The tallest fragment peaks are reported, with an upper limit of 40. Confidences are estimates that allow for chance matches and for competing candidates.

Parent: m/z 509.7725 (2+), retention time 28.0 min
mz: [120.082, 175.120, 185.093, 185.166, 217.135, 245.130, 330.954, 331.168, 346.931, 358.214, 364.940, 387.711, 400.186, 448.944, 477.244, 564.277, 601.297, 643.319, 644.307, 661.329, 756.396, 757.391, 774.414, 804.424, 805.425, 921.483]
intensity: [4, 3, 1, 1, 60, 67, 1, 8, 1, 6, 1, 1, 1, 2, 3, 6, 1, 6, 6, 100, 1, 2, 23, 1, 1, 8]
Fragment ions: 175.12 = y1, 477.24 = y4, 564.28 = y5, 661.33 = y6, 331.17 = y6++, 774.41 = y7, 387.71 = y7++, 921.48 = y8, 245.13 = b2, 358.21 = b3, 757.39 = b7, 643.32 = y6-H2O, 644.31 = y6-NH3, 756.40 = y7-H2O, 217.14 = a2, 185.09 = internal-PS, 400.19 = internal-PSSQ, 120.08 = imm(F)
Leading candidate: PFLPSSQSR
ID confidence: 0.99
Elemental formula: C45H71N13O14
Monoisotopic mass: 1017.5243 Da
Precursor error: +6.0 ppm
Matched intensity: 97%
Bonds covered: 7 of 8
Precursor neutral mass: 1017.530 Da
Order not shown by the fragments: S6-Q7

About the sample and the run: The sample derives from Homo sapiens. Protein cleavage by trypsin. Note that fragmentation was by HCD.